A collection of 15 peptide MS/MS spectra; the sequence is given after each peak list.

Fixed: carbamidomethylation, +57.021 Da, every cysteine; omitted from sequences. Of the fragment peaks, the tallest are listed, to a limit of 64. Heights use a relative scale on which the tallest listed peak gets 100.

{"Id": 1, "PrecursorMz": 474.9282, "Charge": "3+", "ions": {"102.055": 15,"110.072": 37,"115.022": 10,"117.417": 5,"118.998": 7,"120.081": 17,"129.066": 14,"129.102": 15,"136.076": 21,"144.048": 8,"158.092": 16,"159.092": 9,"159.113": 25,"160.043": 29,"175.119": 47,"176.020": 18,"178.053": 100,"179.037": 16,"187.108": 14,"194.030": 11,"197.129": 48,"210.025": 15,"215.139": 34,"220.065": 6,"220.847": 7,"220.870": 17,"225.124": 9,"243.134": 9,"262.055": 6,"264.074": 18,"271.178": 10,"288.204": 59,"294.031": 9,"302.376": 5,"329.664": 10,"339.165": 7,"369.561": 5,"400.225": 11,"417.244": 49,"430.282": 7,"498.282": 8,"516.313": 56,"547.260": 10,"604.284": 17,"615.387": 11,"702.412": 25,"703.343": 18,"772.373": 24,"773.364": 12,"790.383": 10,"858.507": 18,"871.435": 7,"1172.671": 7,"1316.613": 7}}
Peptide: EINAHGVSVVEIR
ID confidence: 99%
PTMs: none; Calculated monoisotopic mass: 1421.7627 Da; Order not fixed by the main ion series: E1-I2, N3-A4, G6-V7
Peaks accounted for:
175.12,y1
288.20,y2
417.24,y3
516.31,y4
615.39,y5
702.41,y6
858.51,y8
498.28,y9^2+
243.13,b2
158.09,y1-NH3
271.18,y2-NH3
400.23,y3-NH3
225.12,b2-H2O
339.17,b3-H2O
547.26,b5-H2O
604.28,b6-H2O
703.34,b7-H2O
790.38,b8-H2O
102.06,a1
215.14,a2
159.11,int(VS-CO)
187.11,int(VS)
110.07,imm H

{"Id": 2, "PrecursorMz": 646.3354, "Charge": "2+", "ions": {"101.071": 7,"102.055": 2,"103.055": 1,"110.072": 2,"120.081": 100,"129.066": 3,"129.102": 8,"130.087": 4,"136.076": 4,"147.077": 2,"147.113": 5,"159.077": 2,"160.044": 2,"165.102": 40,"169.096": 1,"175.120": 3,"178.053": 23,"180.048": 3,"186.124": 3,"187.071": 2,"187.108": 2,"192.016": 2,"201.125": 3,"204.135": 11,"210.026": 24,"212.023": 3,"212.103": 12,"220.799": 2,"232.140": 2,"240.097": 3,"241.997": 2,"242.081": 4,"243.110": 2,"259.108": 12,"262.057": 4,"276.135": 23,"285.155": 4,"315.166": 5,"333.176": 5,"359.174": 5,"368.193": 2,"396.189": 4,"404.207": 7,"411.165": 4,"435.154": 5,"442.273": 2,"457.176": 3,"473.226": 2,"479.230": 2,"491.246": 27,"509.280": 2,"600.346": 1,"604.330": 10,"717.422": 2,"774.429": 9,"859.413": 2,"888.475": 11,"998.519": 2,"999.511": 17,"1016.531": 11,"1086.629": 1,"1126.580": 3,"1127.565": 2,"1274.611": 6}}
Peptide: FQQNGLISAEGK
ID confidence: 99%
PTMs: none; Calculated monoisotopic mass: 1290.6568 Da; Order not fixed by the main ion series: F1-Q2
Peaks accounted for:
147.11,y1
204.14,y2
333.18,y3
404.21,y4
491.25,y5
604.33,y6
717.42,y7
774.43,y8
888.48,y9
1016.53,y10
276.14,b2
129.10,y1-H2O
130.09,y1-NH3
186.12,y2-H2O
187.11,y2-NH3
315.17,y3-H2O
998.52,y10-H2O
999.51,y10-NH3
1126.58,y11-H2O
259.11,b2-NH3
1127.57,b11-H2O
159.08,int(SA)
187.07,int(EG)
201.13,int(IS)
243.11,int(QN)
285.16,int(NGL)
101.07,imm Q
102.06,imm E
120.08,imm F

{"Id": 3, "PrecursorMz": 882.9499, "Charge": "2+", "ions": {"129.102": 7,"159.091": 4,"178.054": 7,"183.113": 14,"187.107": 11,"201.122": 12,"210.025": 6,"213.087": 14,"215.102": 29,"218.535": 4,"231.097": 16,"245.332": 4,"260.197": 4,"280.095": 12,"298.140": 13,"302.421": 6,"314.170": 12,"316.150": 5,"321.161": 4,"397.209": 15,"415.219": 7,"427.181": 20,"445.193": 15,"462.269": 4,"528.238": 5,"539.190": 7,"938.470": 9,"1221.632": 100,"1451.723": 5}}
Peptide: VDVTEPSVEDTYGILK
ID confidence: 90%
PTMs: none; Calculated monoisotopic mass: 1763.8829 Da; Order not fixed by the main ion series: V1-D2, P6-V8, E9-I14, L15-K16
Peaks accounted for:
260.20,y2
938.47,y8
1221.63,y11
1451.72,y13
215.10,b2
314.17,b3
415.22,b4
129.10,y1-H2O
397.21,b4-H2O
187.11,a2
183.11,int(VT-H2O)
201.12,int(VT)
213.09,int(TE-H2O)
231.10,int(TE)
298.14,int(DVT-H2O)
316.15,int(DVT)
445.19,int(DVTE)

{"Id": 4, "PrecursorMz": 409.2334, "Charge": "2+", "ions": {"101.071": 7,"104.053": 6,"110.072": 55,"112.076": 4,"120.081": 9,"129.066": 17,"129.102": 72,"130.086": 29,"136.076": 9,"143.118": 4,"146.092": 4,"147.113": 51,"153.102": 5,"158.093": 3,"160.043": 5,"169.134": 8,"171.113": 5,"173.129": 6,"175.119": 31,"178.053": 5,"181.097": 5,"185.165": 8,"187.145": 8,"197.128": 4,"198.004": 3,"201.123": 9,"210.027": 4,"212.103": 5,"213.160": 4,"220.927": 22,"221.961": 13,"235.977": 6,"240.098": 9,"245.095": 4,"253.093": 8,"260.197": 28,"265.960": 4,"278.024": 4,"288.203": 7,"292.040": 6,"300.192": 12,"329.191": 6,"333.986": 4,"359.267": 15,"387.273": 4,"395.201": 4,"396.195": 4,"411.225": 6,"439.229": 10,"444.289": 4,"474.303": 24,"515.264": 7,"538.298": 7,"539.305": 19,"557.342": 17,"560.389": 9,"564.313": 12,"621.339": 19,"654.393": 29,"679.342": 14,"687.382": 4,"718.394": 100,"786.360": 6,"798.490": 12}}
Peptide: VPM(ox)SVIR
ID confidence: 99%
PTMs: oxidation on M3; Calculated monoisotopic mass: 816.4528 Da; Order not fixed by the main ion series: none
Peaks accounted for:
175.12,y1
288.20,y2
387.27,y3
474.30,y4
621.34,y5
718.39,y6
197.13,b2
158.09,y1-NH3
557.34,y5-CH4SO
654.39,y6-CH4SO
169.13,a2
300.19,int(SVI)
104.05,imm M

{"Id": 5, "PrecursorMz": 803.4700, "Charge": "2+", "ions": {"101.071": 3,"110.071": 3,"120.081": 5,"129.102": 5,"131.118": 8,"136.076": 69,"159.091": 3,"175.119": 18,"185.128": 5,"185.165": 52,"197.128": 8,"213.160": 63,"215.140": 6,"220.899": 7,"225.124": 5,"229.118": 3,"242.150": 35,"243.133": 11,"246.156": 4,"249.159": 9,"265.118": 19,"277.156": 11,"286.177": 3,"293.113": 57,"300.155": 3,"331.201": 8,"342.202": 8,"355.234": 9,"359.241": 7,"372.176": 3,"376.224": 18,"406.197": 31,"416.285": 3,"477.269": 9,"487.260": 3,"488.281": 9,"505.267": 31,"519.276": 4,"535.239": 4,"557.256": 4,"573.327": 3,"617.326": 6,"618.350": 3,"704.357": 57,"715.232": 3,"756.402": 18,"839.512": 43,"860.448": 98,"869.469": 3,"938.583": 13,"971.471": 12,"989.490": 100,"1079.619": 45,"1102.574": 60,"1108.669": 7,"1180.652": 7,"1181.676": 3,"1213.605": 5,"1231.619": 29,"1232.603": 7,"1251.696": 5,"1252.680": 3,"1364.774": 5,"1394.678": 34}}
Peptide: LQLATPLLPQEVQR
ID confidence: 90%
PTMs: none; Calculated monoisotopic mass: 1604.9250 Da; Order not fixed by the main ion series: L1-Q2, P6-L7, P9-Q13
Peaks accounted for:
175.12,y1
756.40,y6
869.47,y7
1079.62,y9
1180.65,y10
1251.70,y11
1364.77,y12
242.15,b2
355.23,b3
225.12,b2-NH3
101.07,imm Q

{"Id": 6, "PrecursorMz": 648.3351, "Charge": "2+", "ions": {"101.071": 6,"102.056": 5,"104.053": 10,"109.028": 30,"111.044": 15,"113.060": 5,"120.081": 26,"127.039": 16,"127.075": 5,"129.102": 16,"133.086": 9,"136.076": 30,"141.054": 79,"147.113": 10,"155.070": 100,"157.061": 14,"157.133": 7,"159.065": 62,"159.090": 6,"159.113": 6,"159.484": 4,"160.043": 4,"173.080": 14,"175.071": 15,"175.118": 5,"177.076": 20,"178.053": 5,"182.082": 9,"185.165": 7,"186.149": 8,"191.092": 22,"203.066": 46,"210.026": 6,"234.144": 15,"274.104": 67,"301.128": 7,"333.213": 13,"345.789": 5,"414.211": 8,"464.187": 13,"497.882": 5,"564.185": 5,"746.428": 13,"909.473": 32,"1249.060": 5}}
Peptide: SDALYNWIVSK
ID confidence: 99%
PTMs: none; Calculated monoisotopic mass: 1294.6558 Da; Order not fixed by the main ion series: S1-D2, N6-I8
Peaks accounted for:
147.11,y1
234.14,y2
333.21,y3
746.43,y6
909.47,y7
203.07,b2
274.10,b3
129.10,y1-H2O
175.07,a2
414.21,int(NWI)
136.08,imm Y
159.09,imm W

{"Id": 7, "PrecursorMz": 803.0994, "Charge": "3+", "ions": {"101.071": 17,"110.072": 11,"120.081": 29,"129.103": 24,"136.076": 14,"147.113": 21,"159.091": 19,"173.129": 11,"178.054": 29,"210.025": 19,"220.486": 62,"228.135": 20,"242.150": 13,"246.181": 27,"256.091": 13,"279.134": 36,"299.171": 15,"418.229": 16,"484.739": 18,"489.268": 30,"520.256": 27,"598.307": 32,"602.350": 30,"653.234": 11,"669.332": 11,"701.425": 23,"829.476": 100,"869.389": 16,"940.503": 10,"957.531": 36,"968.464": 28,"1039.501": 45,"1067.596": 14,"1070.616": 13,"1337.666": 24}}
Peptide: KDVNPDEAVAVGAAIQGAVLAGDVK
ID confidence: 99%
PTMs: none; Calculated monoisotopic mass: 2406.2755 Da; Order not fixed by the main ion series: K1-A8, V11-G12, G17-A18, G22-D23
Peaks accounted for:
147.11,y1
246.18,y2
418.23,y4
489.27,y5
602.35,y6
701.43,y7
829.48,y9
957.53,y10
1070.62,y11
869.39,b8
968.46,b9
484.74,b9^2+
1039.50,b10
520.26,b10^2+
598.31,b12^2+
1337.67,b14
129.10,y1-H2O
940.50,y10-NH3
228.14,int(AVG)
242.15,int(IQ)
299.17,int(IQG)
101.07,imm Q

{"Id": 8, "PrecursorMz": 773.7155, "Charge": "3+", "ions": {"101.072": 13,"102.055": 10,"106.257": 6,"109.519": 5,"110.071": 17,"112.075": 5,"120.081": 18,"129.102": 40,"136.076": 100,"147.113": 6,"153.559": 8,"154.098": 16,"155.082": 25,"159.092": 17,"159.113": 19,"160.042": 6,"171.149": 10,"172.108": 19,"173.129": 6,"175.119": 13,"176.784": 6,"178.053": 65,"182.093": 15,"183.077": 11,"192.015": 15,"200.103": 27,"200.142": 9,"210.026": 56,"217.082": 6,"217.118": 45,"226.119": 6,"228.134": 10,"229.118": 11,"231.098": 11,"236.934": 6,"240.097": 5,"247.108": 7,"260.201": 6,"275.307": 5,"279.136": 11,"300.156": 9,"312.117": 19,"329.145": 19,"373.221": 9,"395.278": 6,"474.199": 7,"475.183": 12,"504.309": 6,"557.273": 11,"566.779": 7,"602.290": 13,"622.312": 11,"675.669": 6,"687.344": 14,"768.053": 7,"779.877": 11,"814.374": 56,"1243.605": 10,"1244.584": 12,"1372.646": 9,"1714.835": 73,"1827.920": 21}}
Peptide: QAEYIGVSVEGPFKPDTYRY
ID confidence: 90%
PTMs: none; Calculated monoisotopic mass: 2318.1219 Da; Order not fixed by the main ion series: Q1-A2, G6-V7, S8-V9, G11-K14, P15-D16, T17-Y20
Peaks accounted for:
602.29,y4
814.37,y6
1243.61,y10
622.31,y10^2+
1372.65,y11
779.88,y13^2+
1714.84,y15
1827.92,y16
200.10,b2
329.15,b3
182.09,b2-H2O
183.08,b2-NH3
312.12,b3-NH3
474.20,b4-H2O
475.18,b4-NH3
101.07,a1
172.11,a2
155.08,int(GP)
217.08,int(DT)
229.12,int(VE)
373.22,int(PFK)
102.06,imm E
120.08,imm F
136.08,imm Y

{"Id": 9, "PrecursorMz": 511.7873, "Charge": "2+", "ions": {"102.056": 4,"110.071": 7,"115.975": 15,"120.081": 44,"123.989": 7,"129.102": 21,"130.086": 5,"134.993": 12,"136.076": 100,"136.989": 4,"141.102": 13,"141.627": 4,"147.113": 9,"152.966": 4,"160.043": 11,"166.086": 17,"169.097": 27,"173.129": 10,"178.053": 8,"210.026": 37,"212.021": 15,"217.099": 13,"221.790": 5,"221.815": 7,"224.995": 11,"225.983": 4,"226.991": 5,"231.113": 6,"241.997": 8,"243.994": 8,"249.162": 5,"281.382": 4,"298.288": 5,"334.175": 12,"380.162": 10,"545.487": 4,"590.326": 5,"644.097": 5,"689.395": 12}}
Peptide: KYAGAVVPAF
ID confidence: 90%
PTMs: none; Calculated monoisotopic mass: 1021.5597 Da; Order not fixed by the main ion series: K1-V6, P8-A9
Peaks accounted for:
166.09,y1
334.18,y3
590.33,b6
689.40,b7
120.08,imm F
136.08,imm Y

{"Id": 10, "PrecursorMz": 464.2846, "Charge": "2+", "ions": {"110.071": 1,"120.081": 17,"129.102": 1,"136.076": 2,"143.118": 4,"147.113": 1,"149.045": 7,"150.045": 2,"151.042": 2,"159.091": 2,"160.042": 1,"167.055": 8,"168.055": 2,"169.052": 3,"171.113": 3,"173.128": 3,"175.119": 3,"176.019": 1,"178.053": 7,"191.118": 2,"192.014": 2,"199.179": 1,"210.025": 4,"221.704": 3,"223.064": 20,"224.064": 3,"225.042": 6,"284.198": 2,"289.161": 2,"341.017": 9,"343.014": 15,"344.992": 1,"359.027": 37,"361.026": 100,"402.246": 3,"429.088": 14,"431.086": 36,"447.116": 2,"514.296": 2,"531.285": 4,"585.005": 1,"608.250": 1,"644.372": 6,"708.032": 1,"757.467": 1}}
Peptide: GLILELGGR
ID confidence: 90%
PTMs: none; Calculated monoisotopic mass: 926.5549 Da; Order not fixed by the main ion series: G1-L2
Peaks accounted for:
175.12,y1
289.16,y3
402.25,y4
531.29,y5
644.37,y6
171.11,b2
284.20,b3
143.12,a2

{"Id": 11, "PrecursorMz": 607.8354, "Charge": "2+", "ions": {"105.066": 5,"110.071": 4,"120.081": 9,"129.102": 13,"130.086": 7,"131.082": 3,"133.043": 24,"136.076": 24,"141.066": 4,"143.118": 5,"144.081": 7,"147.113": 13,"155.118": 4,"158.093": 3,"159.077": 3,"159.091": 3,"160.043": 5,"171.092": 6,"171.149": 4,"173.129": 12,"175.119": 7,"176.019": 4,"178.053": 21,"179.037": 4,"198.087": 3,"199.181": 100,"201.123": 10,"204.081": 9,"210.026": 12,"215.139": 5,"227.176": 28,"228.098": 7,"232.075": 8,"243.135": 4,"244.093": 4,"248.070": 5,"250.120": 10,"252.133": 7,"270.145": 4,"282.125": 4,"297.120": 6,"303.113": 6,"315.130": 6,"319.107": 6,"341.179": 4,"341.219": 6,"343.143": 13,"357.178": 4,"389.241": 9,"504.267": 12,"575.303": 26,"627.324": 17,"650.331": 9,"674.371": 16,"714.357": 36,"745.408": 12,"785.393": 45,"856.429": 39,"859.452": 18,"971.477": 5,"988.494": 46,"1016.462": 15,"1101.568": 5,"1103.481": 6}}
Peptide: IIENAVADLEK
ID confidence: 99%
PTMs: none; Calculated monoisotopic mass: 1213.6554 Da; Order not fixed by the main ion series: L9-E10
Peaks accounted for:
147.11,y1
389.24,y3
504.27,y4
575.30,y5
674.37,y6
745.41,y7
859.45,y8
988.49,y9
1101.57,y10
227.18,b2
129.10,y1-H2O
130.09,y1-NH3
199.18,a2
297.12,int(ENA-H2O)
315.13,int(ENA)
357.18,int(IEN)

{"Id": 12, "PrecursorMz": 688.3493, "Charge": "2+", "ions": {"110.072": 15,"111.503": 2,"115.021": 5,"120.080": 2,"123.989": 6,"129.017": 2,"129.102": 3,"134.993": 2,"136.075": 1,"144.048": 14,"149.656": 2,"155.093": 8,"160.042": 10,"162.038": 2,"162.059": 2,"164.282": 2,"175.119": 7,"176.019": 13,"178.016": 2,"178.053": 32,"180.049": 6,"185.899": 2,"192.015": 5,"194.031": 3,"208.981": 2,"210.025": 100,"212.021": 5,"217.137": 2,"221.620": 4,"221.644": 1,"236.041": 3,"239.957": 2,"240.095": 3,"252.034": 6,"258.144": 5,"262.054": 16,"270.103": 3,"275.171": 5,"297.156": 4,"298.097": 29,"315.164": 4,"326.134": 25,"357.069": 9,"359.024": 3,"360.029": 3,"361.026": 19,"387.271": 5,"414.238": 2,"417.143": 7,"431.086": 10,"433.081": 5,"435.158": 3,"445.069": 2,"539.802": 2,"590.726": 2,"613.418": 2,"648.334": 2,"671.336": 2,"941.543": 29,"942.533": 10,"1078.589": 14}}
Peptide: HCHPQTLDVLR
ID confidence: 90%
PTMs: only the fixed ones; Calculated monoisotopic mass: 1374.6827 Da; Order not fixed by the main ion series: H1-C2, P4-D8, V9-L10
Peaks accounted for:
175.12,y1
387.27,y3
941.54,y8
1078.59,y9
539.80,y9^2+
298.10,b2
435.16,b3
414.24,y7-NH3^2+
417.14,b3-H2O
270.10,a2
110.07,imm H

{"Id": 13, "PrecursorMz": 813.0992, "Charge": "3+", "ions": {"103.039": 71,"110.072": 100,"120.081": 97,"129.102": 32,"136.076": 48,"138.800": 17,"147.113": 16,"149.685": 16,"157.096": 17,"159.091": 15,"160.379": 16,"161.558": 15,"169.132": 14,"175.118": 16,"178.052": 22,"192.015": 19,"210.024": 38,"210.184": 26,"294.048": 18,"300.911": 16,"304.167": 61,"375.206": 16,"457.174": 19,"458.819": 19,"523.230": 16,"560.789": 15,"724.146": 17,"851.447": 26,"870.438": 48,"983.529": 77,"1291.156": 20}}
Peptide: GVFAPLHEPGNVVHLGLQYAYR
ID confidence: 90%
PTMs: none; Calculated monoisotopic mass: 2436.2702 Da; Order not fixed by the main ion series: G1-V2, P5-E8, P9-V13, G16-Y21
Peaks accounted for:
175.12,y1
870.44,y7
983.53,y8
560.79,y9^2+
157.10,b2
304.17,b3
375.21,b4
851.45,b8
129.10,a2
110.07,imm H
120.08,imm F
136.08,imm Y

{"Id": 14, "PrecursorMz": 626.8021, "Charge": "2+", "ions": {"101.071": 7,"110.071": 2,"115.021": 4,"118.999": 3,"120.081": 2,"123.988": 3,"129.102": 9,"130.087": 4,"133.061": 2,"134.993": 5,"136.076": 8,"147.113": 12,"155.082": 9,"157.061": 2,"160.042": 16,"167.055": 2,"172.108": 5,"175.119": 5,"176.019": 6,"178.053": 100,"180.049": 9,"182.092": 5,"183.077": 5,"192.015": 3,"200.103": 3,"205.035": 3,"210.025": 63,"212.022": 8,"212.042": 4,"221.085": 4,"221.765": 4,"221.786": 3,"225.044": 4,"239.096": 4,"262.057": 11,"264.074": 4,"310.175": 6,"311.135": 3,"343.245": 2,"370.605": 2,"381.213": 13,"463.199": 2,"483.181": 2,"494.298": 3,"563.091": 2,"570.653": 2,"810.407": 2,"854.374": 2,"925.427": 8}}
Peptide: QAQDGCVLAYK
ID confidence: 99%
PTMs: only the fixed ones; Calculated monoisotopic mass: 1251.5918 Da; Order not fixed by the main ion series: Q1-A2, Q3-D4, G5-V7
Peaks accounted for:
147.11,y1
310.18,y2
381.21,y3
494.30,y4
810.41,y7
200.10,b2
129.10,y1-H2O
130.09,y1-NH3
182.09,b2-H2O
183.08,b2-NH3
311.14,b3-NH3
483.18,b5-NH3
854.37,b8-H2O
101.07,a1
172.11,a2
136.08,imm Y

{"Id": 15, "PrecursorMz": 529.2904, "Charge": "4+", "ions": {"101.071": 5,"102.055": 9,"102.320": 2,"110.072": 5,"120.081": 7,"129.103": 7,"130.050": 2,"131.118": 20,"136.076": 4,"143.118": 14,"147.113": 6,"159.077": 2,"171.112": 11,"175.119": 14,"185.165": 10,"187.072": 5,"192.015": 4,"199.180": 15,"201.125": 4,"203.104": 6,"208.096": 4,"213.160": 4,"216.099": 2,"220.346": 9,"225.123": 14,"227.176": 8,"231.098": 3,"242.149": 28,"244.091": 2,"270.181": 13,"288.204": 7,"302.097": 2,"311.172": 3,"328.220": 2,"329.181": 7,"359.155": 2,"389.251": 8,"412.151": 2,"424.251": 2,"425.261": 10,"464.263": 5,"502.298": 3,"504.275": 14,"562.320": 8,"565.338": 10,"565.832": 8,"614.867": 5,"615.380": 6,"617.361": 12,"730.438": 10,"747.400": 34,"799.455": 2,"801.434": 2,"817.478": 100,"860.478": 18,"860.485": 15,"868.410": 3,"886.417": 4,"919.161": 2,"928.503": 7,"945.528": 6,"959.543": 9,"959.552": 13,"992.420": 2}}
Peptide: LLTEQDGEVGIVLGQHHIR
ID confidence: 99%
PTMs: none; Calculated monoisotopic mass: 2113.1280 Da; Order not fixed by the main ion series: E4-E8, G10-I11, G14-Q15
Peaks accounted for:
175.12,y1
288.20,y2
425.26,y3
562.32,y4
747.40,y6
860.49,y7
959.55,y8
565.34,y10^2+
614.87,y11^2+
227.18,b2
328.22,b3
886.42,b8
868.41,b8-H2O
199.18,a2
270.18,int(VGI)
302.10,int(DGE)
359.16,int(TEQ)
101.07,imm Q
102.06,imm E
110.07,imm H

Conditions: The sample was digested using trypsin. Instrument | Orbitrap Fusion. Where isotope peaks gave a fragment's charge, it was converted to its singly charged m/z.